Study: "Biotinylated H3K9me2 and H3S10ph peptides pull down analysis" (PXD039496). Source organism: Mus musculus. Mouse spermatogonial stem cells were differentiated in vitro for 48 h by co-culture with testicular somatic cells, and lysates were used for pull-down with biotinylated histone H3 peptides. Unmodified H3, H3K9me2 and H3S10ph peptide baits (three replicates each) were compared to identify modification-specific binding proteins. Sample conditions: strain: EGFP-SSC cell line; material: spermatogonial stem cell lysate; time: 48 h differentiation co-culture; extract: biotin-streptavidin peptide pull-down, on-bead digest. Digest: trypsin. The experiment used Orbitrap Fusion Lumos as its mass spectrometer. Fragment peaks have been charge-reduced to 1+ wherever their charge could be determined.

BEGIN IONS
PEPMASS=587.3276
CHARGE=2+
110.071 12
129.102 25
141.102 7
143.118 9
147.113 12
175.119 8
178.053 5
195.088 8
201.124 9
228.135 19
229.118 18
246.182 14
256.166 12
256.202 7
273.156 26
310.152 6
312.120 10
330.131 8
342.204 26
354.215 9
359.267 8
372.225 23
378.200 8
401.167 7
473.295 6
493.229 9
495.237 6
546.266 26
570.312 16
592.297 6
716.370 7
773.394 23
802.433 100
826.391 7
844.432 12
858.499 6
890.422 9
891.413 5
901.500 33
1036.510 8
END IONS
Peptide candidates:
1. [+57.0215]-SKVPLVDSSGK, probability 0.65
Measured neutral mass: 1172.641 Da
Annotation: 802.43: y8 | 901.50: y9 | 273.16: b2 | 129.10: y1-H2O | 372.23: b3 | 147.11: y1 | 354.22: b3-H2O | 493.23: y5 | 378.20: y4 | 592.30: y6